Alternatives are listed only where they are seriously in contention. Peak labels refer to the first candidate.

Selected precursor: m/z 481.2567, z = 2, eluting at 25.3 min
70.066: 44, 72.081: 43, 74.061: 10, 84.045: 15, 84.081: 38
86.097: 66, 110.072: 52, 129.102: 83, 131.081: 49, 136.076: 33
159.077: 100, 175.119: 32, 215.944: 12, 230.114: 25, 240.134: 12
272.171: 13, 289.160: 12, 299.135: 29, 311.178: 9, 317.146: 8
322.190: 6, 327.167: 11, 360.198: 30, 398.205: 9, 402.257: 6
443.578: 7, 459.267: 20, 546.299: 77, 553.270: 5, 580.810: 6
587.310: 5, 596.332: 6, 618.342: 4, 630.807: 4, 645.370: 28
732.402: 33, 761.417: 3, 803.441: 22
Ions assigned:
mz,ion
175.119,y1
289.160,y3
360.198,y4
459.267,y5
546.299,y6
645.370,y7
732.402,y8
803.441,y9
159.077,b2
230.114,b3
317.146,b4
299.135,b4-H2O
398.205,b5-H2O
131.081,a2
72.081,immonium V
Best hit: SAASVSVAGGR
Probability: 99%
Modifications: none
Molecular formula: C38H68N14O15
Calculated monoisotopic mass: 960.4989 Da
Mass error: -0.0 ppm
Explained intensity: 54%
Cleavages seen: 8 of 10
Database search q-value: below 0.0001
Order not shown by the fragments: S1-A2

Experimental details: Species sampled: Mus musculus. Experimental condition: material: nuclear extract; extract: GFP-trap immunoprecipitate. The protease here was trypsin. Fragment spectra were generated by HCD and measured on Q Exactive HF-X.